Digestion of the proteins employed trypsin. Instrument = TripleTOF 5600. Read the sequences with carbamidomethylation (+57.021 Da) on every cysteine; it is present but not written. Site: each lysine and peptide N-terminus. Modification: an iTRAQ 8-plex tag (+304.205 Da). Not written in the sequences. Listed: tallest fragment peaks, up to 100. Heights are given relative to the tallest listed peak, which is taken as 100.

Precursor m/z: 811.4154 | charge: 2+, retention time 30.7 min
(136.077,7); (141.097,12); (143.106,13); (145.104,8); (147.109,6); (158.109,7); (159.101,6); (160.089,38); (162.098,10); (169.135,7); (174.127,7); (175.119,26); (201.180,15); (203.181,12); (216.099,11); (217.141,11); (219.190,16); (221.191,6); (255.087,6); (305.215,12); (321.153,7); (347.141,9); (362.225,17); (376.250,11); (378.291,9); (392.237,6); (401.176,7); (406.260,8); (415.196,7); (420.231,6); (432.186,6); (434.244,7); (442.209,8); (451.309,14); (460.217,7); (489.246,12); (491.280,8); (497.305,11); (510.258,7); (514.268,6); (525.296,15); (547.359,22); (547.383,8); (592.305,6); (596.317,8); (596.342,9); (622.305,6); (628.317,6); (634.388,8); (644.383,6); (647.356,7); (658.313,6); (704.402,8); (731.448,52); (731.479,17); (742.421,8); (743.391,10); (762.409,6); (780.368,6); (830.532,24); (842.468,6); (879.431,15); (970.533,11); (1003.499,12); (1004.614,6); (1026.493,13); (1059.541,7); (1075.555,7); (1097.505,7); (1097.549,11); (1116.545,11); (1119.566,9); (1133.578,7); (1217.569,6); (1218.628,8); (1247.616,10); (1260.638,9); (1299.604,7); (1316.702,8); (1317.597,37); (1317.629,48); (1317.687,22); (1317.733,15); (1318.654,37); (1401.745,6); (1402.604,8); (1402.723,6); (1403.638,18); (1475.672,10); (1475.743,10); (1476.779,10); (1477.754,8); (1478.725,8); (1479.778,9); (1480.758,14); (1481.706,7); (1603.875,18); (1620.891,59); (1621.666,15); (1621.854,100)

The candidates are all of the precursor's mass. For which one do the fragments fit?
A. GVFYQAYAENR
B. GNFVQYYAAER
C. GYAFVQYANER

Choose C, GYAFVQYANER. Counting the matched b and y ions gives 4 for A, 3 for B and 13 for C.

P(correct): 0.99
What each peak is: immonium Y 136.077 | y1 175.119 | tag ion 305.215 | y3-NH3 401.176 | y4 489.246 | a2 497.305 | b2 525.296 | b3 596.342 | b4 743.391 | y6 780.368 | b5 842.468 | y7 879.431 | b6 970.533 | y8 1026.493 | y9 1097.549 | b7-NH3 1116.545 | b7 1133.578 | b9 1318.654